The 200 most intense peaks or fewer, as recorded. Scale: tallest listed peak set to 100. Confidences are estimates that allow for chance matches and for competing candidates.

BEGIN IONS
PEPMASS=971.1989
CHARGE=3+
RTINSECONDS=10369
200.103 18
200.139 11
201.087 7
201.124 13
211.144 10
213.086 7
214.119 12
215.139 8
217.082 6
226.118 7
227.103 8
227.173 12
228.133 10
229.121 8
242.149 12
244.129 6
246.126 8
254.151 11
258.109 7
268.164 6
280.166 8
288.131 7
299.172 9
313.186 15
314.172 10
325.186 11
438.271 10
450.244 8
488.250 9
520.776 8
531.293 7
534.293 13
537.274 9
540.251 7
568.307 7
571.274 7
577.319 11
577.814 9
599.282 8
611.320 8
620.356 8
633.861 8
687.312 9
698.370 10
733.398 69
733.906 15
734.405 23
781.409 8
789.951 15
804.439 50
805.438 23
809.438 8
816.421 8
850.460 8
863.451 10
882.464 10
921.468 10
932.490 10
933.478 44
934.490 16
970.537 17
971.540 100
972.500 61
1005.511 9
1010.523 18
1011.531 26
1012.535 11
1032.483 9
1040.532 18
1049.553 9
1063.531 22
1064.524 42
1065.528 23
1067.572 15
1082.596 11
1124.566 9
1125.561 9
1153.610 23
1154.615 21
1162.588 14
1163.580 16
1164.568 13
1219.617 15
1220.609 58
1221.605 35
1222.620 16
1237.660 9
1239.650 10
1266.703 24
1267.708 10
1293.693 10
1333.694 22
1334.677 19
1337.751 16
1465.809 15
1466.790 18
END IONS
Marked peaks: [(733.398, "y7"), (1220.609, "y12"), (804.439, "y8"), (933.478, "y9"), (1064.524, "y10"), (1221.605, "y12+i"), (1266.703, "b12"), (734.405, "y7+i"), (1065.528, "y10+i"), (1153.610, "b11"), (805.438, "y8+i"), (1333.694, "y13"), (1154.615, "b11+i"), (200.103, "internal AQ"), (1040.532, "b10"), (1163.580, "y11"), (1337.751, "b13"), (789.951, "b15(2+)"), (313.186, "internal IAQ"), (1465.809, "b14"), (201.124, "internal SI"), (242.149, "internal QL"), (227.173, "internal LI"), (325.186, "b4-H2O"), (577.319, "b11(2+)"), (438.271, "b5-H2O"), (1267.708, "b12+i"), (211.144, "internal IP"), (1049.553, "y20-H2O(2+)"), (537.274, "y5"), (488.250, "internal PVSGF"), (450.244, "y4"), (633.861, "b12(2+)"), (520.776, "b10(2+)"), (568.307, "b11-H2O(2+)"), (226.118, "internal VSG-H2O"), (201.087, "internal Q(deam)A"), (244.129, "internal VSG"), (268.164, "internal APV")]
Possible sequences: {"ALASIPSRDELIAQLLGVMQ(deam)APVSGFAR": "very strong"}
Molecular formula: C129H215N35O39S; Calculated mass: 2910.5637 Da; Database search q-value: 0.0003; Neutral mass: 2910.575 Da; Order not fixed by the main ion series: A1-E10, P22-V23, G25-R28

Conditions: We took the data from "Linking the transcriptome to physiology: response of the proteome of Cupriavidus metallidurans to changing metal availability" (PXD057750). Material from Cupriavidus metallidurans CH34 was analysed. The sample: medium: Tris-buffered mineral salt medium with sodium gluconate. The proteins were cleaved with trypsin. Note that the data were acquired on Orbitrap Exploris 480 with HCD fragmentation.